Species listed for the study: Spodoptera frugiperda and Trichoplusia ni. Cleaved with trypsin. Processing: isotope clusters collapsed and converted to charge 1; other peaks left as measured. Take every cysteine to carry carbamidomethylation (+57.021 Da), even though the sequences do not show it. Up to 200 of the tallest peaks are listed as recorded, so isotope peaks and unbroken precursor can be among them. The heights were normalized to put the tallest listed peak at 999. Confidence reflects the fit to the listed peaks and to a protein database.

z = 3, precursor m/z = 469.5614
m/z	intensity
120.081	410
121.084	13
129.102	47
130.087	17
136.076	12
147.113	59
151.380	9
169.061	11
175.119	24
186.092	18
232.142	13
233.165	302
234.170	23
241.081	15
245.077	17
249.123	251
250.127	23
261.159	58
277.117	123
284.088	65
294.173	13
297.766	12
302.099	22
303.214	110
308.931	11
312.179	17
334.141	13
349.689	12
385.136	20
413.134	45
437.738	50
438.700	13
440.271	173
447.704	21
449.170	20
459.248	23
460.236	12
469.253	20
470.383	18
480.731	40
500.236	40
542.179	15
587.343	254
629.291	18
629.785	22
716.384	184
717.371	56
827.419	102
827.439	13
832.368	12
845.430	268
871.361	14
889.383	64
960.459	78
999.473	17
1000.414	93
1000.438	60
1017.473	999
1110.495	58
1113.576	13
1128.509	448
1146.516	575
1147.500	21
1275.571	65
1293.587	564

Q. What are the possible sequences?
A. IFEGDEEFHRK
P(correct): 0.99
Next best: none

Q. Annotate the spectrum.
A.
120.081 → immonium F
121.084 → immonium F 13C
129.102 → y1-H2O
130.087 → y1-NH3
147.113 → y1
233.165 → a2
234.170 → a2 13C
245.077 → int. DE
249.123 → int. FE-CO
250.127 → int. FE-CO 13C
261.159 → b2
277.117 → int. FE
284.088 → int. EGD-H2O
294.173 → y4++
302.099 → int. EGD
303.214 → y2
334.141 → int. FEG
349.689 → y5-H2O++
440.271 → y3
449.170 → int. FEGD
480.731 → y7++
500.236 → y8-H2O++
587.343 → y4
716.384 → y5
827.419 → y6-H2O
845.430 → y6
960.459 → y7
999.473 → y8-H2O
1000.438 → y8-NH3
1017.473 → y8
1128.509 → y9-H2O
1146.516 → y9
1275.571 → y10-H2O
1293.587 → y10

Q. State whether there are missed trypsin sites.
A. 1 altogether: after R10.